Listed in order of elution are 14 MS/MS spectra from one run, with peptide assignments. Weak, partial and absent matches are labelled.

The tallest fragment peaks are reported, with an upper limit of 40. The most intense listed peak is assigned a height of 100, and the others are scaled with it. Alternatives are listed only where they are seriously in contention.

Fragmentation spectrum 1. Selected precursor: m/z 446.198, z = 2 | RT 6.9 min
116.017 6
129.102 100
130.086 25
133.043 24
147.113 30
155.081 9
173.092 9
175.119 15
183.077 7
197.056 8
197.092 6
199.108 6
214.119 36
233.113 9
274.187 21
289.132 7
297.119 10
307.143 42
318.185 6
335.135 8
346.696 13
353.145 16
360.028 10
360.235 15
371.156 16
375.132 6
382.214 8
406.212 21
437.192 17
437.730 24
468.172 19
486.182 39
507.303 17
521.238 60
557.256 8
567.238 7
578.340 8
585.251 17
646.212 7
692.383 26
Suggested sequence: unknown

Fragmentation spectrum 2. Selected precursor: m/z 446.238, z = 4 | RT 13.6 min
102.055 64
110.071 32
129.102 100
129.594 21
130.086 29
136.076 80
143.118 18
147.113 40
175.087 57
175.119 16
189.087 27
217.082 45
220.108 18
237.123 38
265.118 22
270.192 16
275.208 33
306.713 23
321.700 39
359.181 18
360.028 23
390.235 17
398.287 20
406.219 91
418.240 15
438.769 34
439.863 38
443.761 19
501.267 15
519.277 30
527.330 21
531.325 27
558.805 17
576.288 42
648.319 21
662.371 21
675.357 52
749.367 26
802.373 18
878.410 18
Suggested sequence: no peptide assigned

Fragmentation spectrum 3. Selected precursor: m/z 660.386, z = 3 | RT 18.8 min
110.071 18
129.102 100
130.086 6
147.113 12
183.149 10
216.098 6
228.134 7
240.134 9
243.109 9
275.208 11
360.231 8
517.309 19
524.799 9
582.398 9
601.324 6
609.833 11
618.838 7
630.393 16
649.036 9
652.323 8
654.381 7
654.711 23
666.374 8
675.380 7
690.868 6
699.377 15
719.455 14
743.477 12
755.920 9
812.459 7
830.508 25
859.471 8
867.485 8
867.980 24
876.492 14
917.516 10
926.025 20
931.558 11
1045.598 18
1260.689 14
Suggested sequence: no confident match

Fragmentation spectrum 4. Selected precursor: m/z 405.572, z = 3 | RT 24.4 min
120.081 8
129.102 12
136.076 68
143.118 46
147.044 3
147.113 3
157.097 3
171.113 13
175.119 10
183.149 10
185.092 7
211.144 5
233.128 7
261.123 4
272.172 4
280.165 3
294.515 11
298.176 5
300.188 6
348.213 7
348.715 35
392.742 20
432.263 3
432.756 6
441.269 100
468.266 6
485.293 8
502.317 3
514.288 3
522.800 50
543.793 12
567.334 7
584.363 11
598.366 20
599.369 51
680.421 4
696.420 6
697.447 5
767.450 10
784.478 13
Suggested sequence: not identified

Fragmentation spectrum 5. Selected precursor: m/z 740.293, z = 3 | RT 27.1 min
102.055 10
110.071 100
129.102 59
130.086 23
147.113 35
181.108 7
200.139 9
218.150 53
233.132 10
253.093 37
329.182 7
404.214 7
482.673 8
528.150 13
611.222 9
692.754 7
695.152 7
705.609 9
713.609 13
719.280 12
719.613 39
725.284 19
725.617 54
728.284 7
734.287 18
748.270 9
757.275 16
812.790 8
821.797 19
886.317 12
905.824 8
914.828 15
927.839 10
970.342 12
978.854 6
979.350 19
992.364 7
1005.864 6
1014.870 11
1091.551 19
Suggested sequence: unassigned

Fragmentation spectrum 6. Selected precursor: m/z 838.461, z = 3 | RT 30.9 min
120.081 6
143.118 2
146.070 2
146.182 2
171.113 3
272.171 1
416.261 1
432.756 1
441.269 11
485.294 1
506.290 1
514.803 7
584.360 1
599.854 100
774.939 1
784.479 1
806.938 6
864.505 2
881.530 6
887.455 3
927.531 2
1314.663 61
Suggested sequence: no reliable match

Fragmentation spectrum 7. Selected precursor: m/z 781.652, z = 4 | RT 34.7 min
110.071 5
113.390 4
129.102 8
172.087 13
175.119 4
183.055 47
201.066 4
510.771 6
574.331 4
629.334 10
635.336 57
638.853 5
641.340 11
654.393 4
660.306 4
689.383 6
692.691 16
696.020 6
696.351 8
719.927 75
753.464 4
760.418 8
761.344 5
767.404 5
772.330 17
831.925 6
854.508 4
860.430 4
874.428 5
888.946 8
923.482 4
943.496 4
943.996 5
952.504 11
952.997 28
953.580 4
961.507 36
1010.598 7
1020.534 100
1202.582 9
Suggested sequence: no reliable match

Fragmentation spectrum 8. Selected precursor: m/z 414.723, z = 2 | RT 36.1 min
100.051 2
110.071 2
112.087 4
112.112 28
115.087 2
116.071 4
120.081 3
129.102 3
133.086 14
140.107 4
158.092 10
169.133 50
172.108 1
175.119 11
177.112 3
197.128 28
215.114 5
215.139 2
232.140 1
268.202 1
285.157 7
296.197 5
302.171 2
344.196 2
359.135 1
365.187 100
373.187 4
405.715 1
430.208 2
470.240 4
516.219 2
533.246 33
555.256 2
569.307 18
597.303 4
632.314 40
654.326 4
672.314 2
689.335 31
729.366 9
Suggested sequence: none found

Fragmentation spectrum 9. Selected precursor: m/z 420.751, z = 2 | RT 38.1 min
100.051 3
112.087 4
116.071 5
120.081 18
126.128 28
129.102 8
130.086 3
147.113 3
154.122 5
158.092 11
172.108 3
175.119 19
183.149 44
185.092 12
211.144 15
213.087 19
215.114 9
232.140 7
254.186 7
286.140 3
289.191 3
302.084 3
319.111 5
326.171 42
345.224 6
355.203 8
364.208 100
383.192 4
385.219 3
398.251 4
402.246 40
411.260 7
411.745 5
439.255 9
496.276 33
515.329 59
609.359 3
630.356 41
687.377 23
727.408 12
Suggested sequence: LDGLPIGR (prob. 50%); alternatively LPSPTVAR (prob. 5%); alternatively none of these (prob. 45%)
Explained peaks, taking the likeliest candidate:
y7(2+): 364.21
b5: 496.28
y1: 175.12
y7: 727.41
y1-NH3: 158.09
y2-NH3: 215.11
y7-H2O(2+): 355.20
y2: 232.14
y3: 345.22
parent-H2O(2+): 411.75
DGLP internal: 383.19
imm R-NH3: 112.09
b6: 609.36
b3: 286.14

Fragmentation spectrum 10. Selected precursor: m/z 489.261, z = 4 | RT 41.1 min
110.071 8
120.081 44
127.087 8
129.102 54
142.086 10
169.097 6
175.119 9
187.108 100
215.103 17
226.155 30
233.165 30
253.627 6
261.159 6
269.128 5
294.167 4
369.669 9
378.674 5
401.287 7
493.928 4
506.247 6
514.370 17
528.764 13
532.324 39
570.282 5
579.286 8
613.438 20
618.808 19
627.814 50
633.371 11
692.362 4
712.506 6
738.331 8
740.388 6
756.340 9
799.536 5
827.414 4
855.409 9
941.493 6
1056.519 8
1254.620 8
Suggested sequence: no peptide assigned
Some peaks fit a peptide that may have been co-isolated: RHPDYSVVLLLR [z=3] - y1 175.12, b2 294.17, y3 401.29, b4 506.25, y4 514.37, y5 613.44, y6 712.51, b6 756.34, y7 799.54, b7 855.41

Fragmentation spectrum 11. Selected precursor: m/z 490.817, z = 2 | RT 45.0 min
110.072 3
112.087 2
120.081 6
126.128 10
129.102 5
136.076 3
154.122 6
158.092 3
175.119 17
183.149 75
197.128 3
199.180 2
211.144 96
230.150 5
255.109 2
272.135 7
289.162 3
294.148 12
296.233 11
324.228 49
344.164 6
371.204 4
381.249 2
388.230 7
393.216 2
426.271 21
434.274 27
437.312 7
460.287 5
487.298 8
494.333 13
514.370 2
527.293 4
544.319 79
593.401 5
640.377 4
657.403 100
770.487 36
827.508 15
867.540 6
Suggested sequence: PLLLQLQR (prob. 70%); alternatively none of these (prob. 30%)
Explained peaks:
y5: 657.40
b2: 211.14
y4: 544.32
a2: 183.15
b3: 324.23
y6: 770.49
y1: 175.12
a3: 296.23
b4: 437.31
y5-NH3: 640.38
y4-NH3: 527.29
y1-NH3: 158.09
imm R-NH3: 112.09

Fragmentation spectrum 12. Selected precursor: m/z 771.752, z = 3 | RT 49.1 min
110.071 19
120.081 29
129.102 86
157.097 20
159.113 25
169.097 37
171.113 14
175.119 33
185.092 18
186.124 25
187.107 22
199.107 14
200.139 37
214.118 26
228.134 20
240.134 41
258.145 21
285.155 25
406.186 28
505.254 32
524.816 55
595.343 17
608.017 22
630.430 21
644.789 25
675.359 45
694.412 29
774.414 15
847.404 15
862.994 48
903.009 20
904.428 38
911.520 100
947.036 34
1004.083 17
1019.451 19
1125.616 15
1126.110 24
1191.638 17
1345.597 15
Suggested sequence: no reliable match

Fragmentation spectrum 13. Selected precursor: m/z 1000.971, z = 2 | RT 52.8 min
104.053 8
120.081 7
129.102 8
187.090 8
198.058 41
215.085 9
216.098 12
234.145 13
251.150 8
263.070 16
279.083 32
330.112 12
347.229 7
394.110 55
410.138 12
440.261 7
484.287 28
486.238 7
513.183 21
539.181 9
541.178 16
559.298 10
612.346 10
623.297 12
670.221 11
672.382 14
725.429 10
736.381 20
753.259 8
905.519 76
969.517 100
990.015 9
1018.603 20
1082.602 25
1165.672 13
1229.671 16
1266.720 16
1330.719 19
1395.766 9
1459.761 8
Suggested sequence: not identified

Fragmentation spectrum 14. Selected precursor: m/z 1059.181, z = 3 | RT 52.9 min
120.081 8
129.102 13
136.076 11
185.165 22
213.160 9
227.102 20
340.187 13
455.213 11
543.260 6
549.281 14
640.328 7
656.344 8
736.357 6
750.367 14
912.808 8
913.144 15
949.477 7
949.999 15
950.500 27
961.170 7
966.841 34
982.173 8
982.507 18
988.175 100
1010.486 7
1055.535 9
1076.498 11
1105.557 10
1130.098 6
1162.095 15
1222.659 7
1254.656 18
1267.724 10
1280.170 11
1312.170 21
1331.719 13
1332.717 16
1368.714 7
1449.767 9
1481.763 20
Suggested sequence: no peptide assigned

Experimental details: The analysed material came from Homo sapiens. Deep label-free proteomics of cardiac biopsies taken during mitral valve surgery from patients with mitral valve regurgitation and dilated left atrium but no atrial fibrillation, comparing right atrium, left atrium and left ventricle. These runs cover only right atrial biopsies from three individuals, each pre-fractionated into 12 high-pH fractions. Recorded for this sample: material: right atrium biopsy; clinical group: mitral valve regurgitation; fraction: 6. enzyme=trypsin. MS/MS on Q Exactive, fragmentation by HCD.